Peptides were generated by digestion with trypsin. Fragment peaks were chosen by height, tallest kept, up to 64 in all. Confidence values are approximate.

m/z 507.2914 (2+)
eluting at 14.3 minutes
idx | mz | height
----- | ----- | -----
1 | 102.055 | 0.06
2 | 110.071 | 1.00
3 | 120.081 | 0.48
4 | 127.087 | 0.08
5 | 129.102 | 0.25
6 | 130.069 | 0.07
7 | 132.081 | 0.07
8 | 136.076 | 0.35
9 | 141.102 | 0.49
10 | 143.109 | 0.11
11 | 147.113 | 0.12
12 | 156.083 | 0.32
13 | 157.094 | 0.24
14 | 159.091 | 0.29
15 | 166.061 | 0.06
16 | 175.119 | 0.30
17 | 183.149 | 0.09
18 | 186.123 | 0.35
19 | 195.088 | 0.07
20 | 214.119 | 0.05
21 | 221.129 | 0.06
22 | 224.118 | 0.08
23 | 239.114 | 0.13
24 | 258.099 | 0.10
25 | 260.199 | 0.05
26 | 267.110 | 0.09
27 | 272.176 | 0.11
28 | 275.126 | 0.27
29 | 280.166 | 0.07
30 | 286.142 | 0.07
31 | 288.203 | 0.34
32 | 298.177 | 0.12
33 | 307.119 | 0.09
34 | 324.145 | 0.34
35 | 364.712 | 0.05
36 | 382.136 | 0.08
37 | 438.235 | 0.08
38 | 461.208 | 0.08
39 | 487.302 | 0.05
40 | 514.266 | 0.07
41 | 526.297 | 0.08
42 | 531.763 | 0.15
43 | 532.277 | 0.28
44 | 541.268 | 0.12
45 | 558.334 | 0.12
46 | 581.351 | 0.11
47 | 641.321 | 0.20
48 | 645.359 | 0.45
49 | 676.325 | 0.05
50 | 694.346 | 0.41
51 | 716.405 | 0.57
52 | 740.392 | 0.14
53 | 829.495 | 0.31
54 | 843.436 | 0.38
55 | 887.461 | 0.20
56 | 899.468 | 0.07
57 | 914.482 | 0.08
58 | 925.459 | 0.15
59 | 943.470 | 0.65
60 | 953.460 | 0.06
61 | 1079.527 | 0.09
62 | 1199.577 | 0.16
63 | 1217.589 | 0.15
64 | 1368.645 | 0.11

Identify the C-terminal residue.
Arginine, R.

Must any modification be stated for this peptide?
No, nothing to report.

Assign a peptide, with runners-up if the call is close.
SPLASAIAQR
Conf.: high, 99%

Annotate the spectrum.
a2 (157.094) | y1 (175.119) | b3-H2O (280.166) | b3 (298.177) | b5-H2O (438.235) | y4 (487.302) | y5 (558.334) | y6 (645.359) | y7 (716.405) | y8 (829.495)